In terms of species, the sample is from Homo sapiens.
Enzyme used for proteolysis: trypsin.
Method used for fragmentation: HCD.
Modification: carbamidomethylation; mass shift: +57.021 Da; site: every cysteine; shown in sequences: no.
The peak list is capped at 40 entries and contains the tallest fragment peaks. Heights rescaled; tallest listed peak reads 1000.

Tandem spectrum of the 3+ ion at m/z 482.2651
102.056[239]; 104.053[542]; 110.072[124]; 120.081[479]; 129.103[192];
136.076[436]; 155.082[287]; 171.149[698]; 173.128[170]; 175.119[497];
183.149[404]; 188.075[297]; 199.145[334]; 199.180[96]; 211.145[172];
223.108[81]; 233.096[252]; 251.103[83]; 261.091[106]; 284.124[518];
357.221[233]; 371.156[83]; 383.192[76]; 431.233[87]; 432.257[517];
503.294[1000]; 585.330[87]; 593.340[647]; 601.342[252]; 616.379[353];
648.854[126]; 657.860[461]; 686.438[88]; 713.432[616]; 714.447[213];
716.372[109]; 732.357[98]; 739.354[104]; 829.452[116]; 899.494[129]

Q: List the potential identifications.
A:
* VVYSPGEPLAGTVR (prob. 0.99)

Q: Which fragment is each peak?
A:
imm E 102.056
imm Y 136.076
int PG 155.082
a2 171.149
y1 175.119
int PL-CO 183.149
b2 199.145
int PL 211.145
int YS-CO 223.108
int YS 251.103
int PGE 284.124
y7^2 357.221
int SPGE 371.156
b4-H2O 431.233
y4 432.257
y5 503.294
y6 616.379
y7 713.432
b7 732.357
y9 899.494

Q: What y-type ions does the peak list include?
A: y1, y4, y5, y6, y7 and y9.

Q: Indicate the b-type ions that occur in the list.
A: b2 and b7.

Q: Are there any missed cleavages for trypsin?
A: Count: 0.

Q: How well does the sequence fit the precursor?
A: Expected m/z 482.2647; deviation +0.9 ppm.